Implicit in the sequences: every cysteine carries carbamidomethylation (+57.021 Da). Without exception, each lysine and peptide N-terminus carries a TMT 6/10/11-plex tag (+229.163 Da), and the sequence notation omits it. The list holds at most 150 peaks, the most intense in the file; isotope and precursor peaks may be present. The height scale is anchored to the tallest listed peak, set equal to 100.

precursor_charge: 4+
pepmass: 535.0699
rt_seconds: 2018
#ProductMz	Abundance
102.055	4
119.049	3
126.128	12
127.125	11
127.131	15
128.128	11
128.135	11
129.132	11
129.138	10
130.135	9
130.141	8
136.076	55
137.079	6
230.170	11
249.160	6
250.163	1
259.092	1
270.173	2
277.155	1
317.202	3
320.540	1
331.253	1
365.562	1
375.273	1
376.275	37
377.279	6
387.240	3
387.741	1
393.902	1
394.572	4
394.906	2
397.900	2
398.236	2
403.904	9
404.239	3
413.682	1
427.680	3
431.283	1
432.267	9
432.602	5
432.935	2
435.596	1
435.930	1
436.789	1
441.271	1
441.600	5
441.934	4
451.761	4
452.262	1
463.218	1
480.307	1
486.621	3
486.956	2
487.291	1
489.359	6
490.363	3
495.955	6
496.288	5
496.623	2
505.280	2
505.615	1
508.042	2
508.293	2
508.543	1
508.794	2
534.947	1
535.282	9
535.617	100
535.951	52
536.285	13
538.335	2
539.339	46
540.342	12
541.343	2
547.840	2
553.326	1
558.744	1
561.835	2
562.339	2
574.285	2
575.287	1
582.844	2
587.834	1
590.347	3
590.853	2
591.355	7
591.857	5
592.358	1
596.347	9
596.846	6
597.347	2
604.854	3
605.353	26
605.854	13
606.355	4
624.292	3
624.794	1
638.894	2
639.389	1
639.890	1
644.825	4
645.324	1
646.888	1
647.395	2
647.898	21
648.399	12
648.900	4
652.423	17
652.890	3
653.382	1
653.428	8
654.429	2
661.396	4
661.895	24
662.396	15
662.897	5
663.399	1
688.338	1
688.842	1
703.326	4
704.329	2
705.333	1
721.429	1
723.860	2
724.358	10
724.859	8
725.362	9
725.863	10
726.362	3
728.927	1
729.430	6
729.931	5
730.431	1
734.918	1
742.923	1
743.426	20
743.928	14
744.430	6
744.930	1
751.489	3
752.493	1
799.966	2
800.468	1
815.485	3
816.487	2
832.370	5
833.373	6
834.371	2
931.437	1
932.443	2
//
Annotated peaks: 376.275 = y1+, 539.339 = y2+, 270.173 = y2++, 652.423 = y3+, 815.485 = y4+, 436.789 = b3++, 480.307 = b4++, 320.540 = b4+++, 561.835 = b5++, 605.353 = b6++, 403.904 = b6+++, 661.895 = b7++, 441.600 = b7+++, 743.426 = b8++, 495.955 = b8+++, 799.966 = b9++, 553.326 = b5-NH3++, 596.347 = b6-H2O++, 652.890 = b7-H2O++, 653.382 = b7-NH3++, 734.918 = b8-NH3++, 249.160 = int(IY-CO), 277.155 = int(IY), 102.055 = imm(E), 136.076 = imm(Y), 230.170 = intact tag, 126.128 = reporter, 127.125 = reporter, 127.131 = reporter, 128.128 = reporter, 128.135 = reporter, 129.132 = reporter, 129.138 = reporter, 130.135 = reporter, 130.141 = reporter, 137.079 = imm(Y) M+1, 250.163 = int(IY-CO) M+1, 377.279 = y1+ M+1, 404.239 = b6+++ M+1, 441.934 = b7+++ M+1, 496.288 = b8+++ M+1, 496.623 = b8+++ M+2, 540.342 = y2+ M+1, 541.343 = y2+ M+2, 562.339 = b5++ M+1, 596.846 = b6-H2O++ M+1, 597.347 = b6-H2O++ M+2, 605.854 = b6++ M+1, 606.355 = b6++ M+2, 653.428 = y3+ M+1, 654.429 = y3+ M+2, 662.396 = b7++ M+1, 662.897 = b7++ M+2, 663.399 = b7++ M+3, 743.928 = b8++ M+1, 744.430 = b8++ M+2, 744.930 = b8++ M+3, 800.468 = b9++ M+1, 816.487 = y4+ M+1
Sequence: RKESYSIYIYK
Match probability: 0.99
PTMs: only the fixed ones | Formula: C92[13C]12H164N19[15N]3O25 | Precursor error: -2.2 ppm | Share of listed intensity explained: 55% | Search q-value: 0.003 | Source protein: Histone H2B (A0A0N7G737) | Position in protein: 31-41 | Measured neutral mass: 2136.250 Da

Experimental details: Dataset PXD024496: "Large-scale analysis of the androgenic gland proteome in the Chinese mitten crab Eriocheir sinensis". Biological source: Eriocheir sinensis. Experimental condition: material: androgenic gland. enzyme=trypsin. Instrument: Q Exactive HF, HCD.